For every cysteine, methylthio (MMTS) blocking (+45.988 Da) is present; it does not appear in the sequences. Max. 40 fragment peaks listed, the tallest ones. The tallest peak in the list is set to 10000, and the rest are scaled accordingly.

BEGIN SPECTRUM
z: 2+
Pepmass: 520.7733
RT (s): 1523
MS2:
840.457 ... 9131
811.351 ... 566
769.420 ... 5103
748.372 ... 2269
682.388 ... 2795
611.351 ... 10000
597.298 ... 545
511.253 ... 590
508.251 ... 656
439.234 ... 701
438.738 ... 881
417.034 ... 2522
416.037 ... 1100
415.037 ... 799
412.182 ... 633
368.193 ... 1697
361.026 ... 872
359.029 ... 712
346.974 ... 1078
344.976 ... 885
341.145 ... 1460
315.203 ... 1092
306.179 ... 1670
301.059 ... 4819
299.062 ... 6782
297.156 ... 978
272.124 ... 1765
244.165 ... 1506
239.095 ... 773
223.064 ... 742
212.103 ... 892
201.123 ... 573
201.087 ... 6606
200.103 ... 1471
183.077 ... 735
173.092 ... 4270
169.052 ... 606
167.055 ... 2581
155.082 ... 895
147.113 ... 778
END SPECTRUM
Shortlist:
#1 AQ[Deamidated]ASAPAQAPK: 95%
PTMs: deamidation on Q2 | Chemical formula: C44H73N13O16 | Precursor mass error: +2.1 ppm | Matched intensity: 61% | Organism: Mus musculus | Observed mass: 1039.532 Da
Annotation:
- y(1), 147.113
- a(2), 173.092
- b(2)-H2O, 183.077
- AQ internal, 200.103
- b(2), 201.087
- y(2), 244.165
- b(3), 272.124
- PAQ internal, 297.156
- y(6) 2+, 306.179
- y(3), 315.203
- b(4)-H2O, 341.145
- APAQ internal, 368.193
- b(5)-H2O, 412.182
- y(6), 611.351
- y(7), 682.388
- y(8), 769.420
- y(9), 840.457

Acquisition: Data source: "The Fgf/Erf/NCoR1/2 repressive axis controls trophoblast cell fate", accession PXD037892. The sample material stems from Mus musculus. Recorded for this sample: strain: TSGFP trophoblast stem cell line; material: trophoblast stem cells; genotype: Tbl1x-3xFlag overexpression; treatment: PD0325901; dose: 3 µM; extract: anti-FLAG co-immunoprecipitation of nuclear extract, on-bead digest; method: Orbitrap Fusion Lumos. Digested with trypsin. The data were collected using HCD fragmentation.